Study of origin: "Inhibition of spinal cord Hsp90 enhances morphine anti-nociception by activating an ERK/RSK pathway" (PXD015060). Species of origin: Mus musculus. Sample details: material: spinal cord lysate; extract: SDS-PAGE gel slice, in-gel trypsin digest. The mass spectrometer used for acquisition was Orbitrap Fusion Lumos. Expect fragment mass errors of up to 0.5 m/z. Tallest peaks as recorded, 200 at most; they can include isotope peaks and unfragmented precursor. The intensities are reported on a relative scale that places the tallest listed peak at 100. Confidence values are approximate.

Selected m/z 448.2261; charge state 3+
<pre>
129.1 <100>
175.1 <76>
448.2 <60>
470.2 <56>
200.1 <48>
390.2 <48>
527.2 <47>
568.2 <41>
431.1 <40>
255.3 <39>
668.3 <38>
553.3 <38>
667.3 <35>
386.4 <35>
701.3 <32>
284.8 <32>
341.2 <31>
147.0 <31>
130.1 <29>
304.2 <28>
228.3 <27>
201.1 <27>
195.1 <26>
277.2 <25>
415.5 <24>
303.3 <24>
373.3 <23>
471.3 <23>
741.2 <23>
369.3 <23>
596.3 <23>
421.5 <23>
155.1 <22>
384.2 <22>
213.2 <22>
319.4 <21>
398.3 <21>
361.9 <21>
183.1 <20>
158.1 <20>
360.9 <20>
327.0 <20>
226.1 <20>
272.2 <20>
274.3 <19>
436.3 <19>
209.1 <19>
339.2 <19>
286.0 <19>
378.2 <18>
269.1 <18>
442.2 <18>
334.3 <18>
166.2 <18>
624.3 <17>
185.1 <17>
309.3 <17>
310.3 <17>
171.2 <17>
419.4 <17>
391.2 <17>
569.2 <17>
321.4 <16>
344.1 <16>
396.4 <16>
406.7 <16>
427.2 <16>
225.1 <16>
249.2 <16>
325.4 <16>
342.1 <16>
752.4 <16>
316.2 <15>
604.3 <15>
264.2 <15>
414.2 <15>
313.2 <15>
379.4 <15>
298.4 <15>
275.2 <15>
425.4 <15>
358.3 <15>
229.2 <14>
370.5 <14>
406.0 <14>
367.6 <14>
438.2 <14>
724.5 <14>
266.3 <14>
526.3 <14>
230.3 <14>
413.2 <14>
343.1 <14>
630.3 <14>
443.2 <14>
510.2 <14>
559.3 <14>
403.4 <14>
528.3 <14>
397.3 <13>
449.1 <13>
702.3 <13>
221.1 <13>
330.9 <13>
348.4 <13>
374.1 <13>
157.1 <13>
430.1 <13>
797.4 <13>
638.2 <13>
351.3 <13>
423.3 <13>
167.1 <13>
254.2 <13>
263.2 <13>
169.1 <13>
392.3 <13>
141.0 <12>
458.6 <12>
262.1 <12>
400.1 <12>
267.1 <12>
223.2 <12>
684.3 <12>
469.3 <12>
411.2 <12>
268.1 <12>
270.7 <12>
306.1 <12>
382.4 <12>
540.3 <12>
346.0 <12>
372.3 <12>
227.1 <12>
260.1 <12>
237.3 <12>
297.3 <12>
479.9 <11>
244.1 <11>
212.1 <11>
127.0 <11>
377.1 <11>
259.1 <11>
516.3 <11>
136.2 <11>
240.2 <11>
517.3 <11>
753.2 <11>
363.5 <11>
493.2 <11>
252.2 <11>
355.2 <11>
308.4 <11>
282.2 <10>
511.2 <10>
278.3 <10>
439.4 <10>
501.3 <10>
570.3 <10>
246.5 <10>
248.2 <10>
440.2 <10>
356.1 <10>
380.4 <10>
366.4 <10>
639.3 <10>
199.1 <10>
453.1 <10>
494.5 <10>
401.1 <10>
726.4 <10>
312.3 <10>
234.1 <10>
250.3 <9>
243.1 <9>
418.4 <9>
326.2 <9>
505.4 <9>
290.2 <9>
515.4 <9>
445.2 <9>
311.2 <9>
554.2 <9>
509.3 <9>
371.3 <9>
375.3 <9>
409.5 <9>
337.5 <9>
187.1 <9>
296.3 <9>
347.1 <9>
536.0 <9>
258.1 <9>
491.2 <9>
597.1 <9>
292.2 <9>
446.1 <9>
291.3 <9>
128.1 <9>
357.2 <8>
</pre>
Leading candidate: RALEM[Oxidation]AQHSQR, almost certain
Modified residues: oxidation on M5
Calculated monoisotopic mass: 1341.6572 Da
Bonds covered: 6 of 10
From protein: Serine/threonine-protein kinase BRSK1 (Brsk1, Q5RJI5)
Protein positions: 419-429
Protein's organism: Mus musculus
Interpreted peaks:
129.1	a1
175.1	y1
470.2	b4
200.1	a2
390.2	y3
527.2	y4
341.2	b3
471.3	b4 isotope
391.2	y3 isotope
528.3	y4 isotope
726.4	y6